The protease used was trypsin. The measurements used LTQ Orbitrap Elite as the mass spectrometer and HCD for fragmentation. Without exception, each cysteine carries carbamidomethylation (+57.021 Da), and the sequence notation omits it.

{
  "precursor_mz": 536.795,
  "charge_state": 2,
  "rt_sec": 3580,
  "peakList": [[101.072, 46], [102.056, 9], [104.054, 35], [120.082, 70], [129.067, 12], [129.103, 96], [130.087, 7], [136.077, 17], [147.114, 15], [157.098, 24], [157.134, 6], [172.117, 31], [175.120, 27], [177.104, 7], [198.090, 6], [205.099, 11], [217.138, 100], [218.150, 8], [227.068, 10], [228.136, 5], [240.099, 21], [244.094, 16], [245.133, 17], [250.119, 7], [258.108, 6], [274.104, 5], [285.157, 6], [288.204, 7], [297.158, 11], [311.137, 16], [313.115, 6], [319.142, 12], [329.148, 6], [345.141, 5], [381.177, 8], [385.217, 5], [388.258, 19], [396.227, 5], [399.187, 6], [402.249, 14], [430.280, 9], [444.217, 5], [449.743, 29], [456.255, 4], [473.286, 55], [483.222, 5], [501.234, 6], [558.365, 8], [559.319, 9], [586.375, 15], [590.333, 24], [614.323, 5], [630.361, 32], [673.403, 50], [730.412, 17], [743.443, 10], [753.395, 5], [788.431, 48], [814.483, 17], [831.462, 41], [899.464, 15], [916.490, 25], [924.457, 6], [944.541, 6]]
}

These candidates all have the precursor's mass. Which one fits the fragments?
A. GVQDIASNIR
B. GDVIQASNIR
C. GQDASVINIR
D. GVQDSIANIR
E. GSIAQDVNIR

Candidate D.

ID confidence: 0.99
Peaks accounted for: 101.072 -> Imm-Q; 129.103 -> a2; 157.098 -> b2; 175.120 -> y1; 285.157 -> b3; 288.204 -> y2; 402.249 -> y3; 449.743 -> y8-H2O^2; 456.255 -> y4-NH3; 473.286 -> y4; 586.375 -> y5; 673.403 -> y6; 788.431 -> y7; 899.464 -> y8-NH3; 916.490 -> y8
Looks chimeric with: FGNYPAQFK, 2+, precursor 536.27. Ions: 147.114 -> y1; 205.099 -> b2; 319.142 -> b3; 590.333 -> y5; 753.395 -> y6; 924.457 -> y8